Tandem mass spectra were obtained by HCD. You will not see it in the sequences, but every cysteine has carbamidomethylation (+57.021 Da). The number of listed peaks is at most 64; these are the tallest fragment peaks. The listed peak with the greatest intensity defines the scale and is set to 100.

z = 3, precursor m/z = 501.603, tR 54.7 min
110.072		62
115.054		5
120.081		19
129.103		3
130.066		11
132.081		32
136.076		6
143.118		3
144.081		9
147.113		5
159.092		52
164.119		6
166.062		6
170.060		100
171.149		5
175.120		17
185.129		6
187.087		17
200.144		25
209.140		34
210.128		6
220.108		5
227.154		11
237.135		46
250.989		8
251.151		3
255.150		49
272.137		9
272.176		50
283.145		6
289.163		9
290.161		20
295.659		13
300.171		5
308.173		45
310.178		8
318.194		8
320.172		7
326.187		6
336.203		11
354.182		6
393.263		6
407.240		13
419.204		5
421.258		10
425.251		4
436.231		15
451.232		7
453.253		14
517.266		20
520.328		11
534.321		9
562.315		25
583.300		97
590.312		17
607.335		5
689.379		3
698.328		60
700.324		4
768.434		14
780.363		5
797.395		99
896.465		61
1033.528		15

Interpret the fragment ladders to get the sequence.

A neutral mass of 1501.787 Da follows from the precursor at m/z 501.603 with charge 3+.

Reading from the C-terminal end, the y series starts at water plus a proton (19.018):
y1 175.120: +156.102 = R
y2 289.163: +114.043 = N
y3 436.231: +147.068 = F
y4 583.300: +147.069 = F
y5 698.328: +115.028 = D
y6 797.395: +99.067 = V
y7 896.465: +99.070 = V
y8 1033.528: +137.063 = H
From the final y ion to the whole peptide (MH+): 469.27 = a stretch of undetermined residues

With a proton (1.007) as the starting point, the b ladder from the N-terminus reads:
b2 300.171: +299.164 = a gap, perhaps L/I + W
b ion 607.335: +307.164 = a stretch of undetermined residues

Given the precursor mass, the b ion at 300.171 and the y ion at 1033.528 break bonds that are 170.10 apart: a gap, perhaps A + V, or G + L/I

That gives [gap 299.164][gap 170.10]HVVDFFNR; these steps do not settle the rest.

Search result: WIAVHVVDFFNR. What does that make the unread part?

- WI: calculated 299.163, observed 299.164
- AV: calculated 170.106, observed 170.10
Total: 1501.783 Da calculated, 1501.787 Da from the precursor.

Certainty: 0.99
Peaks accounted for: 110.072 = H immonium; 120.081 = F immonium; 159.092 = W immonium; 175.120 = y(1)+; 185.129 = int(IA); 209.140 = int(VH-CO); 237.135 = int(VH); 272.137 = y(2)-NH3+; 272.176 = a(2)+; 289.163 = y(2)+; 300.171 = b(2)+; 308.173 = int(AVH); 336.203 = int(VHV); 407.240 = int(AVHV); 419.204 = y(3)-NH3+; 421.258 = int(IAVH); 436.231 = y(3)+; 451.232 = int(HVVD); 517.266 = y(8)++; 583.300 = y(4)+; 607.335 = b(5)+; 698.328 = y(5)+; 780.363 = y(6)-NH3+; 797.395 = y(6)+; 896.465 = y(7)+; 1033.528 = y(8)+